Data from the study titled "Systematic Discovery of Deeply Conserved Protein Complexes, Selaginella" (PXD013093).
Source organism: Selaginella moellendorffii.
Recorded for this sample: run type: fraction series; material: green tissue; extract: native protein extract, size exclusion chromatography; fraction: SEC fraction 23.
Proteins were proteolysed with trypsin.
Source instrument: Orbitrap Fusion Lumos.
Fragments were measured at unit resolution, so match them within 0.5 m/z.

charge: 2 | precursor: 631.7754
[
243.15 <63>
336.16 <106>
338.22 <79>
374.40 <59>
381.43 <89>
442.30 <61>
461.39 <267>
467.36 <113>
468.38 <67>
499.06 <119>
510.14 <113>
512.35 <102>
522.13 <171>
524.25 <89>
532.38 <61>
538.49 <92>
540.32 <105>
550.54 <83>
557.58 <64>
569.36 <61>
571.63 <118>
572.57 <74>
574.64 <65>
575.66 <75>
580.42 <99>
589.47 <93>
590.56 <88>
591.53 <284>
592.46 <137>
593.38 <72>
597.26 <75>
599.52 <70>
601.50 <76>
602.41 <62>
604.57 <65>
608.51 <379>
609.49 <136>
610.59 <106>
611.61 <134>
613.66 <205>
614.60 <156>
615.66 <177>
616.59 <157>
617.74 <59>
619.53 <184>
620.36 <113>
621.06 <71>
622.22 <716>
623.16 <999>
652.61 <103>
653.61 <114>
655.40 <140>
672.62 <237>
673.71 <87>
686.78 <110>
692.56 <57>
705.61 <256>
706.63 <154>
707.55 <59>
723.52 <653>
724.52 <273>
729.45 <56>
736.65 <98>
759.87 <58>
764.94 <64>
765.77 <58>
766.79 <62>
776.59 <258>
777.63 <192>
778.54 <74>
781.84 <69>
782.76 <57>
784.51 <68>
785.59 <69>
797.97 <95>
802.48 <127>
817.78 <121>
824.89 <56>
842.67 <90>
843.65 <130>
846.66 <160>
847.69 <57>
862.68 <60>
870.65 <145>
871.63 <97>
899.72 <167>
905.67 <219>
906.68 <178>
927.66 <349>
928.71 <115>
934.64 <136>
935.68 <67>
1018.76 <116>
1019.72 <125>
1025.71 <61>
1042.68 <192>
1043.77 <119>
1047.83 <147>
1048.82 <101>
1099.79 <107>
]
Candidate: YGDGFDFSAQR
Reliability: 0.99
Elemental formula: C56H75N15O19
Precursor mass error: -0.1 ppm
Bond coverage: 8 of 10
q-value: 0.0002
Protein match: NADP-dependent oxidoreductase domain-containing protein (SELMODRAFT_153099, D8S6J5)
Protein's organism: Selaginella moellendorffii
Order not fixed by the main ion series: A9-R11
What each peak is: {"y3": 374.40, "y4": 461.39, "y5": 608.51, "y6": 723.52, "y7": 870.65, "y8": 927.66, "y9": 1042.68, "y9 2+": 522.13, "y10 2+": 550.54, "b3": 336.16, "b5": 540.32, "b6": 655.40, "b7": 802.48, "b7-H2O": 784.51, "prec-H2O 2+": 623.16, "y5 M+1": 609.49, "y6 M+1": 724.52, "y7 M+1": 871.63, "y8 M+1": 928.71, "y9 M+1": 1043.77}